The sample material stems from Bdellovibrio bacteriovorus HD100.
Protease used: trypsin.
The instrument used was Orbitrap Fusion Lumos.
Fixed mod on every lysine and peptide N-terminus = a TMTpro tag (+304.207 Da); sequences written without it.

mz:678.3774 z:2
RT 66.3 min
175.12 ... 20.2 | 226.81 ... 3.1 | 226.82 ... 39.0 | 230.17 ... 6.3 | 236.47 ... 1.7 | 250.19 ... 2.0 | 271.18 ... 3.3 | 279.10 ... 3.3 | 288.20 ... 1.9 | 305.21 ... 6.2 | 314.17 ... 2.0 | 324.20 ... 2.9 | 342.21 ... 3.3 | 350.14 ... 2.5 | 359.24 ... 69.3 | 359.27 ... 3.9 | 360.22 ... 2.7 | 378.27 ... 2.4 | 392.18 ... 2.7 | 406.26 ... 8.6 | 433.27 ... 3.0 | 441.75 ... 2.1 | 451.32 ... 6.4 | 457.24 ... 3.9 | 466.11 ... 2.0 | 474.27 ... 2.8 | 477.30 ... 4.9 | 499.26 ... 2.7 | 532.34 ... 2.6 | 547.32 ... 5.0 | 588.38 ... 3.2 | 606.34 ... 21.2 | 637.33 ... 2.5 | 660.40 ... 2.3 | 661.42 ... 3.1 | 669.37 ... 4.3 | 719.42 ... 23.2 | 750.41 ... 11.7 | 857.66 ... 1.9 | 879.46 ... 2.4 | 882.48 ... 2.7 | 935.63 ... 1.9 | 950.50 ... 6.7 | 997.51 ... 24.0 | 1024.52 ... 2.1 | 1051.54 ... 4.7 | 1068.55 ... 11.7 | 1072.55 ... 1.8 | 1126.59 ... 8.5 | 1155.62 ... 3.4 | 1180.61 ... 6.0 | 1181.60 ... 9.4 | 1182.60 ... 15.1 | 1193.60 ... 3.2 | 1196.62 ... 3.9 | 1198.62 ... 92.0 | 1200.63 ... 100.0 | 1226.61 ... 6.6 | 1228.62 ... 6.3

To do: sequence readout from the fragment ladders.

The precursor appears at m/z 678.3774 with charge 2+; its neutral mass is 1354.740 Da.

From the C-terminus, the y series, with water plus one proton (19.018) as its origin:
y1 175.12: +156.10 = R
y2 288.20: +113.08 = L/I
y3 359.24: +71.04 = A
y4 474.27: +115.03 = D
y5 637.33: +163.06 = Y
y6 750.41: +113.08 = L/I
y7 879.46: +129.05 = E
y8 950.50: +71.04 = A
Delta mass, final y ion to intact peptide (MH+): 405.25 = T with the terminal +304.21

b series (read from the N-terminus; start 1.007, a proton):
b1 406.26: +405.25 = T with the terminal +304.21
b2 477.30: +71.04 = A
b3 606.34: +129.04 = E
b4 719.42: +113.08 = L/I
b5 882.48: +163.06 = Y
b6 997.51: +115.03 = D
b7 1068.55: +71.04 = A
Subtract the last b ion from the whole peptide (MH+, less water): 269.19 = possibly L/I + R

The match is TAELYDALR (calculated mass 1354.742 Da). The masses do not tell L from I, so that choice is not read from the ladders.

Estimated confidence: 99%
Assigned peaks: y3 at 359.24 | b6 at 997.51 | b4 at 719.42 | b3 at 606.34 | y1 at 175.12 | b7 at 1068.55 | y6 at 750.41 | b1 at 406.26 | y8 at 950.50 | cleaved tag at 305.21 | b2 at 477.30 | precursor-18^2+ at 669.37 | y4-17 at 457.24 | y3-17 at 342.21 | y2-17 at 271.18 | y4 at 474.27 | LYD internal at 392.18 | b5 at 882.48 | YDA internal at 350.14 | y5 at 637.33 | a1 at 378.27 | y7 at 879.46 | AEL internal at 314.17 | y2 at 288.20